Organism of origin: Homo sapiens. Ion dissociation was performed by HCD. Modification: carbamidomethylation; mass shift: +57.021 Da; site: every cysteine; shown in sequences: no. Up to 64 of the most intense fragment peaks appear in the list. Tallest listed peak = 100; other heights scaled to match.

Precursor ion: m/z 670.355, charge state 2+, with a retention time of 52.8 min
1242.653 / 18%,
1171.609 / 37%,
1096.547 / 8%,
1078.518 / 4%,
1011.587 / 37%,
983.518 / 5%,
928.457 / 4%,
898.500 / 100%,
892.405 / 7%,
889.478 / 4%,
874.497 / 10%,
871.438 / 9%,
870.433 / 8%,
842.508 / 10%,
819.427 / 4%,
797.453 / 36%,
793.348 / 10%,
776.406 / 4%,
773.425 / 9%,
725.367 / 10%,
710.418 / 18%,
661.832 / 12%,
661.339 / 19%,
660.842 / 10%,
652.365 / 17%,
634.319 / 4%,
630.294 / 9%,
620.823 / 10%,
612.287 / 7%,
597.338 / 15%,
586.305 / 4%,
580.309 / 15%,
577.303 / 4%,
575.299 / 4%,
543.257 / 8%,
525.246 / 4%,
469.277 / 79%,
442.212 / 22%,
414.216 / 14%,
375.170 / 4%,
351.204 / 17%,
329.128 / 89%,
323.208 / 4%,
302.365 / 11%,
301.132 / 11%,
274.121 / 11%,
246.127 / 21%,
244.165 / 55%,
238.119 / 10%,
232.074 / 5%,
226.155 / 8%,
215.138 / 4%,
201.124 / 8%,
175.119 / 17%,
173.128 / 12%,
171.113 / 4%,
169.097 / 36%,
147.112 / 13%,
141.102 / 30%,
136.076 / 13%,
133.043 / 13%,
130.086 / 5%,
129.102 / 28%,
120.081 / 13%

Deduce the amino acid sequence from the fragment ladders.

The precursor is at m/z 670.355, its charge is 2+, and its neutral mass is 1338.695 Da.

y ions: C-terminus first, starting mass water plus a proton (19.018):
y1 147.112: +128.094 = K
y2 244.165: +97.053 = P
y ion 469.277: +225.112 = possibly P + Q
y ion 597.338: +128.061 = Q
y ion 710.418: +113.080 = L/I
y ion 797.453: +87.035 = S
y ion 898.500: +101.047 = T
y ion 1011.587: +113.087 = L/I
y ion 1171.609: +160.022 = C(+57.02)
y ion 1242.653: +71.044 = A
What is left from the last y ion to MH+: 97.05 = P

Take a proton (1.007) as the start and read the b series from the N-terminus:
b2 169.097: +168.090 = possibly A + P
b3 329.128: +160.031 = C(+57.02)
b4 442.212: +113.084 = L/I
b5 543.257: +101.045 = T
b6 630.294: +87.037 = S
b8 871.438: +241.144 = possibly L/I + Q
b ion 1096.547: +225.109 = possibly P + Q
Gap from the last b ion to MH+ - H2O: 225.15 = possibly K + P

Result: PACLTSLQ{225.109}PK, incomplete where a mass is shown. Leu and Ile weigh the same, so both are written L.

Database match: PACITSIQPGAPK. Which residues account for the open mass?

225.109 Da is PGA, whose residues add up to 225.111.
Calculated mass 1338.697 Da; observed 1338.695 Da.

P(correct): 99%
Ions assigned:
| m/z | ion |
|---|---|
| 129.102 | y1-H2O |
| 130.086 | y1-NH3 |
| 133.043 | C(cam) immonium |
| 141.102 | a2 |
| 147.112 | y1 |
| 169.097 | b2 |
| 173.128 | SI-CO internal |
| 201.124 | SI internal |
| 215.138 | IT internal |
| 226.155 | y2-H2O |
| 232.074 | AC internal |
| 244.165 | y2 |
| 246.127 | CI-CO internal |
| 274.121 | CI internal |
| 301.132 | a3 |
| 329.128 | b3 |
| 375.170 | CIT internal |
| 414.216 | a4 |
| 442.212 | b4 |
| 469.277 | y5 |
| 525.246 | b5-H2O |
| 543.257 | b5 |
| 577.303 | y11-H2O++ |
| 580.309 | y6-NH3 |
| 586.305 | y11++ |
| 597.338 | y6 |
| 612.287 | b6-H2O |
| 630.294 | b6 |
| 710.418 | y7 |
| 725.367 | b7-H2O |
| 797.453 | y8 |
| 871.438 | b8 |
| 898.500 | y9 |
| 1011.587 | y10 |
| 1096.547 | b11 |
| 1171.609 | y11 |
| 1242.653 | y12 |